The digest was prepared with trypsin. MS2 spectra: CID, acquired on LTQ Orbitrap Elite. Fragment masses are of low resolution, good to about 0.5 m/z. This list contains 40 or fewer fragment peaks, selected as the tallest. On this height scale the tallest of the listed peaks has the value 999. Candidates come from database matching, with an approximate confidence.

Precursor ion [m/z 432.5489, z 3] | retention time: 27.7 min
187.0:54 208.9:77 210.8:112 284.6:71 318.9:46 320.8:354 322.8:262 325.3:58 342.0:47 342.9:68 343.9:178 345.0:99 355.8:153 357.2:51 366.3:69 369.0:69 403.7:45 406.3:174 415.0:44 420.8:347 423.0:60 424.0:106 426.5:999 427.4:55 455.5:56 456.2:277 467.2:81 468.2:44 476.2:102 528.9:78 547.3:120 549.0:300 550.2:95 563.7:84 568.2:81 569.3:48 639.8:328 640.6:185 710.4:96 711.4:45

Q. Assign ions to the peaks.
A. 476.2 is y4, 547.3 is y5 +A, 710.4 is y6 +Y, 355.8 is y6²⁺, 406.3 is y7²⁺ +T, 456.2 is y8²⁺ +V, 549.0 is y10²⁺ +GE, 369.0 is b4-NH3, 467.2 is b5-H2O, 568.2 is b6-H2O, 563.7 is b11-NH3²⁺ or b11-H2O²⁺, 426.5 is precursor-H2O³⁺, 711.4 is y6+i

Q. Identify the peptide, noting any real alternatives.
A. QAGEVTYADAHK(+6) (0.99)

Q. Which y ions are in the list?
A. y4, y5, y6, y7, y8 and y10.

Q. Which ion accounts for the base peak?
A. m/z 426.5 corresponds to precursor-H2O³⁺, i.e. the whole peptide after loss of water.